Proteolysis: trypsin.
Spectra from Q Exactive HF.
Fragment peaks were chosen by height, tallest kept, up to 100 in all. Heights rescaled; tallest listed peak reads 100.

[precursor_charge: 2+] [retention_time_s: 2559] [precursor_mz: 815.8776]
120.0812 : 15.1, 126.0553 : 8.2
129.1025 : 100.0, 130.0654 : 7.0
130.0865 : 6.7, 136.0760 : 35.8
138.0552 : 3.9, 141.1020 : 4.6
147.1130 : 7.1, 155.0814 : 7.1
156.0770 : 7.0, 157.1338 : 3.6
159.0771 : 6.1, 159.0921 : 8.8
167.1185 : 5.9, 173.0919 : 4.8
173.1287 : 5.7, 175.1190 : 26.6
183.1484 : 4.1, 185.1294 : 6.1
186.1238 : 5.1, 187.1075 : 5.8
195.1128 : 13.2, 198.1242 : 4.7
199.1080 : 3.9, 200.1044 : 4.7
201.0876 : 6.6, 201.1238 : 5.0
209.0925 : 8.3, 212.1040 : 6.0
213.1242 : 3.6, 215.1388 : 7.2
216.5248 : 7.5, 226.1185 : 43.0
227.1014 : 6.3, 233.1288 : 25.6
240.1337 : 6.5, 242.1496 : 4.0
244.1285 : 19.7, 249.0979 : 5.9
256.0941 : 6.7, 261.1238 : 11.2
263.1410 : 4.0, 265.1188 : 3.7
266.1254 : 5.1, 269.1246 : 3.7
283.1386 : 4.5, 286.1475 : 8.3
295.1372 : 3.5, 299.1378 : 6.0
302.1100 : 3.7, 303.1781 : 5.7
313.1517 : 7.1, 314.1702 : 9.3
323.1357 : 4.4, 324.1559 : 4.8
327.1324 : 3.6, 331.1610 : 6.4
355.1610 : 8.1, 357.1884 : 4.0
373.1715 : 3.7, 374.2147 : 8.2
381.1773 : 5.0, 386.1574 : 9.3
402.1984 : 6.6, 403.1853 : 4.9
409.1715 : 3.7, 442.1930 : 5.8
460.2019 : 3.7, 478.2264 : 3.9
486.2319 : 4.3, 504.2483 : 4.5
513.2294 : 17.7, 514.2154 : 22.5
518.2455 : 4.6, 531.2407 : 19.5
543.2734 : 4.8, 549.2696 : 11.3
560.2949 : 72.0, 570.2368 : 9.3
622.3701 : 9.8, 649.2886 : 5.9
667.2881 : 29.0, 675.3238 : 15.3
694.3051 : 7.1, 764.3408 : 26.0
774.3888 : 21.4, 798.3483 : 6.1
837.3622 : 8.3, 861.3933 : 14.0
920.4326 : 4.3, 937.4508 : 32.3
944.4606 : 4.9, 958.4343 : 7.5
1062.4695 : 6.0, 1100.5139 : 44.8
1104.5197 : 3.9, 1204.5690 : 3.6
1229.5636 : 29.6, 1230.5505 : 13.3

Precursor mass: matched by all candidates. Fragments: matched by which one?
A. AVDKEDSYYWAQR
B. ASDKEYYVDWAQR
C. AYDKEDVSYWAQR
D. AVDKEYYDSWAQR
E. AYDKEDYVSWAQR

B = ASDKEYYVDWAQR.

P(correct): 0.99
Assignments: 136.0760 = imm(Y), 159.0771 = b2, 159.0921 = imm(W), 175.1190 = y1, 256.0941 = b3-H2O, 286.1475 = y2-NH3, 303.1781 = y2, 313.1517 = SDK-H2O internal, 331.1610 = SDK internal, 355.1610 = DKE-H2O internal, 357.1884 = y3-NH3, 373.1715 = DKE internal, 374.2147 = y3, 402.1984 = b4, 460.2019 = SDKE internal, 513.2294 = b5-H2O, 514.2154 = b5-NH3, 531.2407 = b5, 543.2734 = y4-NH3, 560.2949 = y4, 675.3238 = y5, 694.3051 = b6, 774.3888 = y6, 920.4326 = y7-NH3, 937.4508 = y7, 1100.5139 = y8, 1229.5636 = y9